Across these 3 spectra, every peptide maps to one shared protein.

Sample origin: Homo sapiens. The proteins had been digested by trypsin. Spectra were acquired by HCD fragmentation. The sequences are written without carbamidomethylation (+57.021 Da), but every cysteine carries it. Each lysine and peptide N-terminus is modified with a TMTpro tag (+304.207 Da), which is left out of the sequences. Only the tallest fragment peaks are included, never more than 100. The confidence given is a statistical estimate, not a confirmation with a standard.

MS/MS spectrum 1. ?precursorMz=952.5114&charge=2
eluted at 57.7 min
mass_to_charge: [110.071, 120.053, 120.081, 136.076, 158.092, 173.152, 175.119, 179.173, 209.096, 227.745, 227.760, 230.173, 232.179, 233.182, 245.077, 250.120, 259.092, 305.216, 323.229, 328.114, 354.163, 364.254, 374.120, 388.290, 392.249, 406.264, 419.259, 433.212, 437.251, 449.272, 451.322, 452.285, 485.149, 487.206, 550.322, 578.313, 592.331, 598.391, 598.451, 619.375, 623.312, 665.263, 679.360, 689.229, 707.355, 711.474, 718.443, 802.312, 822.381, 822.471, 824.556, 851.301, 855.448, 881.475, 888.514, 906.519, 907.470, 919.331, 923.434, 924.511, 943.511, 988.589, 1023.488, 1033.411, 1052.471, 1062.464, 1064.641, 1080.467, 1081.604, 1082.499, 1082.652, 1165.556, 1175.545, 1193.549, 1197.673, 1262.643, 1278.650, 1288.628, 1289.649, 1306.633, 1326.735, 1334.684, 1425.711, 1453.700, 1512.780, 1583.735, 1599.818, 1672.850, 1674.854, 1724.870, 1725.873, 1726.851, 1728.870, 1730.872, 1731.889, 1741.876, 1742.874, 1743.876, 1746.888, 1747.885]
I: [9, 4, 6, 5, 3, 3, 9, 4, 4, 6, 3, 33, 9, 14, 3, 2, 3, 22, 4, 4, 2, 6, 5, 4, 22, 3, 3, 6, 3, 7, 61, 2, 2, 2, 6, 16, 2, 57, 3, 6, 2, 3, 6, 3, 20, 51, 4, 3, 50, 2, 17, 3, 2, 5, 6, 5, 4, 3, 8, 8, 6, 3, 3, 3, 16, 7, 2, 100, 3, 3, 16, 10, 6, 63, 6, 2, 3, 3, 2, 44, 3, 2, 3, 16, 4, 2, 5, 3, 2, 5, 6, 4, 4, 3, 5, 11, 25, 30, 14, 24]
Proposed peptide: SGEEDEEILFK
Assignment confidence: 0.99
Competing matches: n/a
Ions assigned: [(120.081, "imm F"), (245.077, "int(ED)"), (259.092, "int(EE)"), (305.216, "intact tag"), (364.254, "a1"), (374.120, "int(EED)"), (392.249, "b1"), (449.272, "b2"), (451.322, "y1"), (487.206, "int(DEEI)"), (550.322, "a3"), (578.313, "b3"), (598.391, "y2"), (679.360, "a4"), (707.355, "b4"), (711.474, "y3"), (822.381, "b5"), (824.556, "y4"), (943.511, "parent-H2O^2"), (1052.471, "a7"), (1062.464, "b7-H2O"), (1064.641, "y6-H2O"), (1080.467, "b7"), (1082.652, "y6"), (1165.556, "a8"), (1175.545, "b8-H2O"), (1193.549, "b8"), (1197.673, "y7"), (1278.650, "a9"), (1288.628, "b9-H2O"), (1306.633, "b9"), (1425.711, "a10"), (1453.700, "b10"), (1512.780, "y10")]

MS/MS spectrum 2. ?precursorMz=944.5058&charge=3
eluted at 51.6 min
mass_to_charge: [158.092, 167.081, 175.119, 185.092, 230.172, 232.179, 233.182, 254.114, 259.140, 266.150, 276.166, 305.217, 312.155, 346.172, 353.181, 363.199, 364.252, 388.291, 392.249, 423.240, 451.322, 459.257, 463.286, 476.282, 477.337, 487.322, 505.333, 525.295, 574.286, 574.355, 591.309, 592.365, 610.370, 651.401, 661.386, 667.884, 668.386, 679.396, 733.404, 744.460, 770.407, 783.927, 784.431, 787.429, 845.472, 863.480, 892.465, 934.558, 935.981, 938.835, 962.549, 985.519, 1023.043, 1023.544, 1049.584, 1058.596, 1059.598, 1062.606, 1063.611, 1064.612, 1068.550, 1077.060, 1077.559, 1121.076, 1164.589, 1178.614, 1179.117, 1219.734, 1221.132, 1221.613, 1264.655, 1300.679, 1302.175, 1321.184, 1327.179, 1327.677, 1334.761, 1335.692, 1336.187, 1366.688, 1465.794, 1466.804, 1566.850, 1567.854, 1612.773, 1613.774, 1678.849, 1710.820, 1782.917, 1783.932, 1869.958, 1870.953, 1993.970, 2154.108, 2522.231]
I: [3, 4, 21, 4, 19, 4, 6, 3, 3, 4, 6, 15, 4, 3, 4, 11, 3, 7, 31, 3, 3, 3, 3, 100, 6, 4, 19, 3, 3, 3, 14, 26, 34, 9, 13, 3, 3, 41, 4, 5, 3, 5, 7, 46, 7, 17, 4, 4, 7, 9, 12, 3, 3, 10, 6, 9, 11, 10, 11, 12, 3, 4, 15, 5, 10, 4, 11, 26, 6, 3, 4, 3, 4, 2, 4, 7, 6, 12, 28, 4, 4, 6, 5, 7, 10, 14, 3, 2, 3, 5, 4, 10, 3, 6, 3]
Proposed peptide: SISSPSVSSETMDKPVDLSTR
Assignment confidence: 0.99
Competing matches: n/a
Ions assigned: [(158.092, "y1-NH3"), (167.081, "int(SP-H2O)"), (175.119, "y1"), (185.092, "int(SP)"), (259.140, "y2-NH3"), (276.166, "y2"), (305.217, "intact tag"), (312.155, "int(PVD)"), (346.172, "y3-NH3"), (363.199, "y3"), (364.252, "a1"), (392.249, "b1"), (459.257, "y4-NH3"), (476.282, "y4"), (477.337, "a2"), (487.322, "b2-H2O"), (505.333, "b2"), (574.286, "y5-NH3"), (574.355, "b3-H2O"), (591.309, "y5"), (592.365, "b3"), (610.370, "y8^2"), (651.401, "a4"), (661.386, "b4-H2O"), (667.884, "y9^2"), (668.386, "y9^2 iso1"), (679.396, "b4"), (733.404, "y10^2"), (744.460, "int(DKPV)"), (770.407, "y7-NH3"), (783.927, "y11^2"), (784.431, "y11^2 iso1"), (787.429, "y7"), (845.472, "b6-H2O"), (863.480, "b6"), (934.558, "a7"), (938.835, "parent-NH3^3"), (962.549, "b7"), (1023.043, "b14^2"), (1049.584, "b8"), (1068.550, "y17-NH3^2"), (1077.060, "y17^2"), (1178.614, "b17^2"), (1219.734, "y8"), (1334.761, "y9"), (1465.794, "y10"), (1466.804, "y10 iso1"), (1566.850, "y11"), (1567.854, "y11 iso1"), (1612.773, "b13"), (1613.774, "b13 iso1"), (1782.917, "y13"), (1783.932, "y13 iso1"), (1869.958, "y14")]

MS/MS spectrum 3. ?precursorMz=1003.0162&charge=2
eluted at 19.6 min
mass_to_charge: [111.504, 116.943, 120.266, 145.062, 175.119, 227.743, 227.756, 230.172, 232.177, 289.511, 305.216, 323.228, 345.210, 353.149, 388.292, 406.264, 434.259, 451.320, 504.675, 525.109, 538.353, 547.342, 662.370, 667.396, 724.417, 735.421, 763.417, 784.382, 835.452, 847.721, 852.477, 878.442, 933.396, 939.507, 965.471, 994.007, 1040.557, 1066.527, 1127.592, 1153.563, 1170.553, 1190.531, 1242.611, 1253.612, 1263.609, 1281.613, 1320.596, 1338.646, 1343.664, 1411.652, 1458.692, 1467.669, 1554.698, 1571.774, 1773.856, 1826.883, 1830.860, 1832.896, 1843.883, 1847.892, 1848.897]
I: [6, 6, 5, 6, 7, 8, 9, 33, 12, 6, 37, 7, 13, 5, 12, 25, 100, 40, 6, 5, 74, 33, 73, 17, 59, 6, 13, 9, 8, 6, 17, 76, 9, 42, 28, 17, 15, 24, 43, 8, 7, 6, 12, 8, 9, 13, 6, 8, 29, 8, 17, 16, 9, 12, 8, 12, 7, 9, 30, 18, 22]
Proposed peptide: EIDTDSTSQGESK
Assignment confidence: 0.99
Competing matches: n/a
Ions assigned: [(305.216, "intact tag"), (406.264, "a1"), (434.259, "b1"), (451.320, "y1"), (538.353, "y2"), (547.342, "b2"), (662.370, "b3"), (667.396, "y3"), (724.417, "y4"), (735.421, "a4"), (763.417, "b4"), (835.452, "y5-NH3"), (852.477, "y5"), (878.442, "b5"), (939.507, "y6"), (965.471, "b6"), (994.007, "parent-H2O^2"), (1040.557, "y7"), (1066.527, "b7"), (1127.592, "y8"), (1153.563, "b8"), (1242.611, "y9"), (1263.609, "b9-H2O"), (1281.613, "b9"), (1338.646, "b10"), (1343.664, "y10"), (1458.692, "y11"), (1467.669, "b11"), (1554.698, "b12"), (1571.774, "y12")]

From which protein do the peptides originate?
E3 SUMO-protein ligase RanBP2 (RANBP2, P49792).